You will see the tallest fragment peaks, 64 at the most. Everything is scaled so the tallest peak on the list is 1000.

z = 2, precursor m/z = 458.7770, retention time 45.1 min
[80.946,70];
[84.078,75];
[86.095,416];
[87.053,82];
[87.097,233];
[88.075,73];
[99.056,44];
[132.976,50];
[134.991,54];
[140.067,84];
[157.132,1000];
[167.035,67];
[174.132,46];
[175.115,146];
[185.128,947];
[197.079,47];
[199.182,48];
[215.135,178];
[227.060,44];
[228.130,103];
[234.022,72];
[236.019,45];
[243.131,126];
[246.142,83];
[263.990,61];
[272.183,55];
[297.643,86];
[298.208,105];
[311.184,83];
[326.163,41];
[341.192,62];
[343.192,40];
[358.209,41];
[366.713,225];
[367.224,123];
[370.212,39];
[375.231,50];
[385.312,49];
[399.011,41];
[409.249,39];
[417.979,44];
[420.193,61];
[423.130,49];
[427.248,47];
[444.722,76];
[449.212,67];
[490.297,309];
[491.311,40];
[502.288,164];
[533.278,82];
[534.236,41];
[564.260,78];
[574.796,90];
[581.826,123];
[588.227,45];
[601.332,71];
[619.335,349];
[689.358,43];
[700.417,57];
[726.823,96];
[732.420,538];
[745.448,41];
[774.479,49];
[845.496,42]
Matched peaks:
m/z 175.115: y1
m/z 490.297: y4
m/z 619.335: y5
m/z 732.420: y6
m/z 366.713: y6++
m/z 845.496: y7
m/z 185.128: b2
m/z 298.208: b3
m/z 427.248: b4
m/z 601.332: y5-H2O
m/z 358.209: y6-NH3++
m/z 409.249: b4-H2O
m/z 157.132: a2
m/z 215.135: internal-TL
m/z 243.131: internal-LE
m/z 86.095: immonium L/I
Putative peptide: AILETTLR
Assignment confidence: 95%
Lower-ranked matches: none
Modified residues: none; Monoisotopic mass: 915.5389 Da; Backbone bonds with an ion: 5 of 7; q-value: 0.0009; Precursor neutral mass: 915.539 Da; Stretches of unproven order: T5-L7

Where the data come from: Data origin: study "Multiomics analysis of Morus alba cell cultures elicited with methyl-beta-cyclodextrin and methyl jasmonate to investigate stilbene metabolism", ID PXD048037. This one is from Morus alba. Conditions of this sample: material: suspension culture cells; extract: total protein, phenol extraction, tryptic digest. Digested with trypsin. The fragmentation method was CID, and the measurements were made on 6550 iFunnel Q-TOF LC/MS.